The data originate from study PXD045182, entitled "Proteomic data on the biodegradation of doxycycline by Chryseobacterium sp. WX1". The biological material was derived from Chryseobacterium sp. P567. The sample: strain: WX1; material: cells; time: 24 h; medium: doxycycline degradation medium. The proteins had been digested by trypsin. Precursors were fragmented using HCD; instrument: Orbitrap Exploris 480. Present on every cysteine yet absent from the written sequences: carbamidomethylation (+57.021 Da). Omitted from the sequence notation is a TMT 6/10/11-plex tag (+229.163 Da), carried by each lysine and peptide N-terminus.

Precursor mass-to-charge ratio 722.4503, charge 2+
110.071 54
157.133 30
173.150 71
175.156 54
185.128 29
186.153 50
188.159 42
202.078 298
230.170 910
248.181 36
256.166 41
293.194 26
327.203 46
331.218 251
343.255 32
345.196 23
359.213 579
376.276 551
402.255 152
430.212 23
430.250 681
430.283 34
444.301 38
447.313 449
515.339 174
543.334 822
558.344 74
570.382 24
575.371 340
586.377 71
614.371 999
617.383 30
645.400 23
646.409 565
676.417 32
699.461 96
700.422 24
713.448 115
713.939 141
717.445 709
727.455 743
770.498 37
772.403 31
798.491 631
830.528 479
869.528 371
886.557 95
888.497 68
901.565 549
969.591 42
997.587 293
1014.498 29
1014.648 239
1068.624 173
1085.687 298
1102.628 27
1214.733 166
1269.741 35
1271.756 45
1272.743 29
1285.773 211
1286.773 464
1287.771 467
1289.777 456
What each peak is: 376.276 y1+, 447.313 y2+, 575.371 y3+, 646.409 y4+, 717.445 y5+, 830.528 y6+, 901.565 y7+, 1014.648 y8+, 1085.687 y9+, 359.213 b1+, 430.250 b2+, 543.334 b3+, 614.371 b4+, 727.455 b5+, 798.491 b6+, 869.528 b7+, 997.587 b8+, 1068.624 b9+, 430.283 y2-NH3+, 558.344 y3-NH3+, 700.422 y5-NH3+, 331.218 a1+, 402.255 a2+, 515.339 a3+, 586.377 a4+, 699.461 a5+, 770.498 a6+, 969.591 a8+, 713.448 precursor-H2O++, 713.939 precursor-NH3++, 157.133 int. AL-CO, 185.128 int. AL, 256.166 int. ALA, 327.203 int. ALAA, 230.170 cleaved tag
Rank 1: EALALAAQAK (75%) / EAIAIAAQAK (25%)
These differ only by I and L, which have the same mass.